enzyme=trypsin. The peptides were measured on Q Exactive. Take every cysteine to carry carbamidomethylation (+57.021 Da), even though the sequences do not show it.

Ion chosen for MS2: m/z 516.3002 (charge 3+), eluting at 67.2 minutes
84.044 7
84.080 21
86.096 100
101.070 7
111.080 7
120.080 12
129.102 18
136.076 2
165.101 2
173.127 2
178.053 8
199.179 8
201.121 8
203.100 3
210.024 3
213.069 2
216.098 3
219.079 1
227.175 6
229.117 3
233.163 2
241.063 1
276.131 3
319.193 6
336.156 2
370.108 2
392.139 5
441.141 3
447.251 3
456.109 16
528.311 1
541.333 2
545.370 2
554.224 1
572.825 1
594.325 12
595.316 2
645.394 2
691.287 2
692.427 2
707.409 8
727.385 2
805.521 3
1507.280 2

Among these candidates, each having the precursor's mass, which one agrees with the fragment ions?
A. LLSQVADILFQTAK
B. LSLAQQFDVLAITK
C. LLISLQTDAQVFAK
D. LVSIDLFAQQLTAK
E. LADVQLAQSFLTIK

LLSQVADILFQTAK (A).

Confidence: 99%
Fragment matches: 84.044 -> imm Q-NH3; 84.080 -> imm K-NH3; 86.096 -> imm L/I; 101.070 -> imm Q; 120.080 -> imm F; 129.102 -> y1-H2O; 199.179 -> a2; 201.121 -> y2-NH3; 216.098 -> SQ internal; 227.175 -> b2; 229.117 -> DI internal; 276.131 -> FQ internal; 319.193 -> y3; 447.251 -> y4; 541.333 -> b5; 594.325 -> y5; 707.409 -> y6; 727.385 -> b7